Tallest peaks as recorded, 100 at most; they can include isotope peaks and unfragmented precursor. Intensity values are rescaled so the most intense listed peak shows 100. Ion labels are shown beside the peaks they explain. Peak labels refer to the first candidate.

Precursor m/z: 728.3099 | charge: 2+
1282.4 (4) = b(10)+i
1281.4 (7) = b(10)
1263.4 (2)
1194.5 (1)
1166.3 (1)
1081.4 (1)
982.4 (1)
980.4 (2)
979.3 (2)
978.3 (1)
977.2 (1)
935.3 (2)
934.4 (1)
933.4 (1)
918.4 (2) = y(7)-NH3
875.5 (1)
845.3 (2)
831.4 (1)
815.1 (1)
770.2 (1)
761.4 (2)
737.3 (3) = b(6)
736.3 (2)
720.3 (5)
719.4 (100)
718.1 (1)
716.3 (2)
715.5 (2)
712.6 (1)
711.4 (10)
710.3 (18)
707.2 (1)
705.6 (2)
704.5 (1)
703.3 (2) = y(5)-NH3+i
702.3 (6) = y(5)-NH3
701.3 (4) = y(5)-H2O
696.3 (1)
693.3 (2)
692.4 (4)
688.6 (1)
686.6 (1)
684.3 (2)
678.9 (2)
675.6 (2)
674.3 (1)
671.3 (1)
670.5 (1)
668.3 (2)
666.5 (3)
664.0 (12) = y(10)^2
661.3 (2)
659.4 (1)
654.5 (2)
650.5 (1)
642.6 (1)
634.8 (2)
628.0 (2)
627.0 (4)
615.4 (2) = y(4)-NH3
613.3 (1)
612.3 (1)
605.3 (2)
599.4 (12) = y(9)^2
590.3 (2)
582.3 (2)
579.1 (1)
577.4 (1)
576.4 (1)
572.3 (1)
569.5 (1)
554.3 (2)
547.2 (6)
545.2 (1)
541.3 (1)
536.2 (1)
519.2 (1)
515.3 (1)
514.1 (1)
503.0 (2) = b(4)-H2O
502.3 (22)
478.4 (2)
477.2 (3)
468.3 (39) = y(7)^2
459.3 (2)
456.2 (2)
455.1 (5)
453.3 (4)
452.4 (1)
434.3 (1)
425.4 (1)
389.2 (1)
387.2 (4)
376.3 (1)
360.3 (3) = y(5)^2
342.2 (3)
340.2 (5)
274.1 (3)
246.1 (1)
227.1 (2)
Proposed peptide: EEFDSESWRDR (99%)
Modified residues: none
Molecular formula: C61H86N18O24
Monoisotopic mass: 1454.6062 Da
Precursor error: -0.7 ppm
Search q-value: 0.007
Observed mass: 1454.605 Da
Residues whose order the peaks leave open: F3-D4, S5-E6, S7-D10

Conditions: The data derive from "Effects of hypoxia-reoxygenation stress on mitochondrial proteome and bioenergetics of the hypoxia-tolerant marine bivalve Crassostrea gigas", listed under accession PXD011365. Taxon: Magallana gigas. Recorded for this sample: material: gill mitochondria; extract: phosphoprotein-enriched mitochondrial proteins. Cleaved with trypsin. Expect fragment mass errors of up to 0.5 m/z.